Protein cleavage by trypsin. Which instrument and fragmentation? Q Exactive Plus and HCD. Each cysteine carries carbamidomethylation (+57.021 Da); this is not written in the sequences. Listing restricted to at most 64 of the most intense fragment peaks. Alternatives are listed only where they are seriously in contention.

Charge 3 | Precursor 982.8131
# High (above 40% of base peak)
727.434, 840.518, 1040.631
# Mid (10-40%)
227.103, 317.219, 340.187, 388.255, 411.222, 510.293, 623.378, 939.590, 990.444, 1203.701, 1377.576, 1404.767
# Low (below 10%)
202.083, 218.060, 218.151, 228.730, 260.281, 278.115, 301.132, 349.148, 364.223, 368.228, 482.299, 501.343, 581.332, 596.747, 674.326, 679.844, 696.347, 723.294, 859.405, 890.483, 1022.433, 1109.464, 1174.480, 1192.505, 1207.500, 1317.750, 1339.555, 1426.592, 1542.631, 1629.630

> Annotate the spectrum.
y2 +AK = 218.151 | y3 +V = 317.219 | y4 +A = 388.255 | y5 +I = 501.343 | y7 +PE = 727.434 | y7(2+) = 364.223 | y8 +L = 840.518 | y9 +V = 939.590 | y10 +T = 1040.631 | y11 +Y = 1203.701 | y12 +N = 1317.750 | y13 +S = 1404.767 | b6 = 696.347 | b7 +Y = 859.405 | b8 +M = 990.444 | b10 +GC = 1207.500 | b13 +STF = 1542.631 | b12-H2O = 1377.576 | internal SN = 202.083 | internal GC = 218.060 | internal PE = 227.103 | internal NY = 278.115 | internal YH = 301.132 | internal LPE = 340.187 | internal FSN = 349.148 | internal PEIA = 411.222 | internal PEIAV = 510.293 | internal PEIAVA = 581.332 | internal PIYHY = 674.326

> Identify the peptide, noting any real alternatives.
GQPIYHYMGCSTFSNYTVLPEIAVAK
ID confidence: firm

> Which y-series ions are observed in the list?
y2, y3, y4, y5, y7, y8, y9, y10, y11, y12 and y13.

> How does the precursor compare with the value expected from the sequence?
Theoretical m/z = 982.8103, thus error = +2.8 ppm.

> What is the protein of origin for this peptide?
S-(hydroxymethyl)glutathione dehydrogenase (CCNA_02601, A0A0H3CCJ0), residues 129 to 154.

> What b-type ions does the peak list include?
b6, b7, b8, b10 and b13.